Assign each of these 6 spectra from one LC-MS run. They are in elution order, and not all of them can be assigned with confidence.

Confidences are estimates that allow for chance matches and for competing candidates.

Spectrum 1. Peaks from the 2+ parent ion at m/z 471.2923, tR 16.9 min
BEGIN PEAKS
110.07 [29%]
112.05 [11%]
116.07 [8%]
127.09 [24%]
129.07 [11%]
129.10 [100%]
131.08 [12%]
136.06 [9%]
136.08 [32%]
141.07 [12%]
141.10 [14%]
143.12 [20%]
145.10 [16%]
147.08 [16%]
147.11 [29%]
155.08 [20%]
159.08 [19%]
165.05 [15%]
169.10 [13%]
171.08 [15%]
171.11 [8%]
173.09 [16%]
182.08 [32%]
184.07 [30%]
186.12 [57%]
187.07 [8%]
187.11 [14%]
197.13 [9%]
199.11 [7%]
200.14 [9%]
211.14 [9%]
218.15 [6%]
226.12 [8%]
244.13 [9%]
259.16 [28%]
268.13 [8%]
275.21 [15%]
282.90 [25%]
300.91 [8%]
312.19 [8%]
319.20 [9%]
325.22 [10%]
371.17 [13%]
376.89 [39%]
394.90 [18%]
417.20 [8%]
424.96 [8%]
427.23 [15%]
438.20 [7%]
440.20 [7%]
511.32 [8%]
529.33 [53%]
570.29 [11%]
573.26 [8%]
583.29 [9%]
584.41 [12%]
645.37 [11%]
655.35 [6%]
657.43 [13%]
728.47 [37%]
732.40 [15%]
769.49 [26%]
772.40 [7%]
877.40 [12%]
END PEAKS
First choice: ATGQLPVKK
ID confidence: 0.90
Matched peaks: 129.10 [y1-H2O], 147.11 [y1], 769.49 [y7], 155.08 [b2-H2O], 145.10 [a2], 173.09 [b2], 275.21 [y2], 584.41 [y5]

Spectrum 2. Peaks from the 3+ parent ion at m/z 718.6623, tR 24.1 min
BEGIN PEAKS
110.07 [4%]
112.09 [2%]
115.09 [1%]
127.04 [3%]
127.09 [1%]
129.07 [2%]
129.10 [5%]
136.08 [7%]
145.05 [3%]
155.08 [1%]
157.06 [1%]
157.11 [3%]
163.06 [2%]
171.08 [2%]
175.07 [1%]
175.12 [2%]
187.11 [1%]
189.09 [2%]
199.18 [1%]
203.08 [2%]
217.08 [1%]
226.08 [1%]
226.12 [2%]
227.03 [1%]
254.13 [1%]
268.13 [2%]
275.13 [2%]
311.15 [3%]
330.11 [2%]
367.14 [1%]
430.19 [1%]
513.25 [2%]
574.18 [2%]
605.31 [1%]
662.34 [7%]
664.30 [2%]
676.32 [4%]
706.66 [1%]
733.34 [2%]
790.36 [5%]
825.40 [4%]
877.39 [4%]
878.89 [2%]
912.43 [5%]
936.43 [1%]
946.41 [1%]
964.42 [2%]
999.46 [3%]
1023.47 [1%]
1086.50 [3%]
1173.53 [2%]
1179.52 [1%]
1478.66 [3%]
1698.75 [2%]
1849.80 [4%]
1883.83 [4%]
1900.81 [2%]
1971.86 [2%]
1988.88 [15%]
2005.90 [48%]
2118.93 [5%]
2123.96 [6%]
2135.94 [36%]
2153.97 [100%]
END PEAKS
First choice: RNQGGYGGSSSSSSYGSGRRF
ID confidence: 0.90
Matched peaks: 2153.97 [prec], 1988.88 [b20], 136.08 [imm Y], 662.34 [y6-NH3], 790.36 [b8], 912.43 [y8-NH3], 877.39 [b9], 1883.83 [y19], 676.32 [b6], 825.40 [y7-NH3], 999.46 [y9-NH3], 1478.66 [y15], 1086.50 [y10-NH3], 1173.53 [y11-NH3], 1971.86 [b20-NH3], 1698.75 [y17], 733.34 [b7], 513.25 [b5], 112.09 [imm R-NH3], 964.42 [b10], 936.43 [a10], 946.41 [b10-H2O], 430.19 [b9-H2O(2+)], 605.31 [y5-NH3], 254.13 [b2-NH3]

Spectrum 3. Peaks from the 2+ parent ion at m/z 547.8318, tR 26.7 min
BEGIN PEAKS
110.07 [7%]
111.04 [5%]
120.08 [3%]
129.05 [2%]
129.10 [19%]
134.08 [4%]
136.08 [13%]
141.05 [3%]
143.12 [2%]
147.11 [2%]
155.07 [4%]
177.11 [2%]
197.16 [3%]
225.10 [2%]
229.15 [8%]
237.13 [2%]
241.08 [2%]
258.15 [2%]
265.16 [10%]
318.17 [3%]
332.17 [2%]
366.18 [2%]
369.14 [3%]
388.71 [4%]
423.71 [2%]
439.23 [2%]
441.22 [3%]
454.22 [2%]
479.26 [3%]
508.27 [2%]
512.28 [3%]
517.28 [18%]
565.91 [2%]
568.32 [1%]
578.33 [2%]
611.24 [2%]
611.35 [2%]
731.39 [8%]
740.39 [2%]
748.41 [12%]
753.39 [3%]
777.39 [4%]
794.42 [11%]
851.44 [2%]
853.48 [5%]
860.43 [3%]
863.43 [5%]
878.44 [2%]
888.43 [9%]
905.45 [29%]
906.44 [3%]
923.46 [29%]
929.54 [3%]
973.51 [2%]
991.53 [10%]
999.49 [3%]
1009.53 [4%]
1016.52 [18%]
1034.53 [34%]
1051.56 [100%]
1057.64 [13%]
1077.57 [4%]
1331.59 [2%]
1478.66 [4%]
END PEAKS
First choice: KIIEVHVEK
ID confidence: 0.75
Next best: KILEVHIDK, 0.15
The fragments do not clearly separate these candidates.
Matched peaks, taking the likeliest candidate: 129.10 [y1-H2O], 110.07 [imm H], 853.48 [y7], 512.28 [y4], 740.39 [y6], 611.35 [y5], 258.15 [y2-H2O], 147.11 [y1]

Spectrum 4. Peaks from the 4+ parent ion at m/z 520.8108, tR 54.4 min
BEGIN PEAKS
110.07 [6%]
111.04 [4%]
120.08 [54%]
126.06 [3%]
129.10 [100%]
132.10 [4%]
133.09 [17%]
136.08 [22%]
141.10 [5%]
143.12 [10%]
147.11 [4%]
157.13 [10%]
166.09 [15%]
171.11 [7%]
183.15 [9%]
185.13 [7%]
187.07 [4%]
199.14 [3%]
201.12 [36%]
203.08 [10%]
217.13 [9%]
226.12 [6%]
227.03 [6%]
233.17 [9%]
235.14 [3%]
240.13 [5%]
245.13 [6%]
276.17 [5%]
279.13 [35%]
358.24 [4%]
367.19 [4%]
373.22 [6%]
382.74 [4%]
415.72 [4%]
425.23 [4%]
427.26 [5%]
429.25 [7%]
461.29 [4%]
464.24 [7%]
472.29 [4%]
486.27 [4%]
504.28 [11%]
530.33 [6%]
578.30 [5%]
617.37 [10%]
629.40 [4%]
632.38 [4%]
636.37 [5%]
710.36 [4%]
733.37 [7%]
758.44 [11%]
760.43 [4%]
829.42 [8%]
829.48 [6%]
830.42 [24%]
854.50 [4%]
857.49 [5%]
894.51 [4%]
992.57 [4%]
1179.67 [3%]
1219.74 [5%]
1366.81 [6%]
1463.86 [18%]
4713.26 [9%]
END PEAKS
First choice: DIKFLPFKVVEKKTKPY
ID confidence: 0.99
Matched peaks: 120.08 [imm F], 201.12 [a2], 279.13 [y2], 136.08 [imm Y], 1463.86 [y12], 504.28 [b4], 617.37 [b5], 373.22 [int PFK], 1366.81 [y11], 636.37 [y5], 1219.74 [y10], 472.29 [int PFKV], 358.24 [int KKT], 486.27 [b4-H2O], 992.57 [y8], 382.74 [y6(2+)]

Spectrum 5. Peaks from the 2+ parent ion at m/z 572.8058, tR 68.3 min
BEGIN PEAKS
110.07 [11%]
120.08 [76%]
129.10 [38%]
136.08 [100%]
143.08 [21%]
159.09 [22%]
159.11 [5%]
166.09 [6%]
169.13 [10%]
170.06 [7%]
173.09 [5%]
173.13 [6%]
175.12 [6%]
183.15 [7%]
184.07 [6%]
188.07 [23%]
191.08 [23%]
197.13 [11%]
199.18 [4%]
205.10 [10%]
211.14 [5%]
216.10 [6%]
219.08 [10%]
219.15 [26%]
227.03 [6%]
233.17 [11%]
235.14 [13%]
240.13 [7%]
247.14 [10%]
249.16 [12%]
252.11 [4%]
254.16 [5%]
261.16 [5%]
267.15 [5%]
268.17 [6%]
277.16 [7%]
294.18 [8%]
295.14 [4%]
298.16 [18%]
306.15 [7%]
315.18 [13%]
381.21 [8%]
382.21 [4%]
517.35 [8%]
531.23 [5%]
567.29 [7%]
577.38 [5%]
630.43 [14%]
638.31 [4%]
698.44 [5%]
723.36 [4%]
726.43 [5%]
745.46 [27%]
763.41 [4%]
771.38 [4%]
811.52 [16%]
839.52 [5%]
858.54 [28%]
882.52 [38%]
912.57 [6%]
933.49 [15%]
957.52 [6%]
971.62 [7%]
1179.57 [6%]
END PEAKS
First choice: VFFINTEKF
ID confidence: 0.95
Matched peaks: 120.08 [imm F], 219.15 [a2], 247.14 [b2], 294.18 [y2], 277.16 [y2-NH3], 166.09 [y1], 638.31 [y5]
Probably mixed in: ATIIDILTKR [z=2] - 173.09 [b2], 175.12 [y1], 517.35 [y4], 630.43 [y5], 745.46 [y6], 858.54 [y7], 971.62 [y8]

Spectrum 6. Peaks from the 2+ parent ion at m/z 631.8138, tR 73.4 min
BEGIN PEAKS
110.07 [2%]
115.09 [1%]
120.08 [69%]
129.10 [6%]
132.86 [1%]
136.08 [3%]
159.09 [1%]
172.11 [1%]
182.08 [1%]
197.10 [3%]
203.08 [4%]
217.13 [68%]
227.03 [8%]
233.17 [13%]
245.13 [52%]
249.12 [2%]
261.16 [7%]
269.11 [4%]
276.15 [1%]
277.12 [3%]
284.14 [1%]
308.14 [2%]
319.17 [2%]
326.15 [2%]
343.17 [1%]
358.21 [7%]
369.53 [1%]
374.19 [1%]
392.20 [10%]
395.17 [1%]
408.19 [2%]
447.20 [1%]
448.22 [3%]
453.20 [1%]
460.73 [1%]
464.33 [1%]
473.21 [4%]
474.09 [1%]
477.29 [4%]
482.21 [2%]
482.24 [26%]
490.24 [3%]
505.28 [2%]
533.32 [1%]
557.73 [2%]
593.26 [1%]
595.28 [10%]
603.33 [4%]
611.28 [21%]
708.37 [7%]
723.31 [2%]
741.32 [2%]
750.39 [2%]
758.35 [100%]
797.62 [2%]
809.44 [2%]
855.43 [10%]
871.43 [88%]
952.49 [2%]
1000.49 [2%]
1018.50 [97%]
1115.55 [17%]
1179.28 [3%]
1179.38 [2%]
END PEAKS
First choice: FPFIFEGRSY
ID confidence: 0.99
Matched peaks: 758.35 [y6], 1018.50 [y8], 871.43 [y7], 120.08 [imm F], 217.13 [a2], 245.13 [b2], 482.24 [y4], 611.28 [y5], 1115.55 [y9], 233.17 [int FI-CO], 392.20 [b3], 261.16 [int FI], 358.21 [int PFI], 269.11 [y2], 477.29 [a4], 277.12 [int FE], 490.24 [int FEGR], 136.08 [imm Y], 249.12 [int FE-CO], 408.19 [y3-NH3], 741.32 [y6-NH3], 505.28 [b4], 1000.49 [y8-H2O], 374.19 [b3-H2O], 593.26 [y5-H2O], 182.08 [y1], 343.17 [int EGR]

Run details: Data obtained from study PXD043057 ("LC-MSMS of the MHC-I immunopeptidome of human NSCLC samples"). Material from Homo sapiens was analysed. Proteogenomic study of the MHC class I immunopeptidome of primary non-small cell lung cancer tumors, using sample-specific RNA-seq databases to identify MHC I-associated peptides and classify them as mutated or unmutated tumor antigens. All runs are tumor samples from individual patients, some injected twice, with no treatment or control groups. Conditions of this sample: material: lung tumor tissue; clinical group: non-small cell lung carcinoma; extract: MHC class I immunoprecipitation (W6/32), eluted peptides. Data were acquired on peptides that had not been treated with a protease. The mass spectrometer was orbitrap.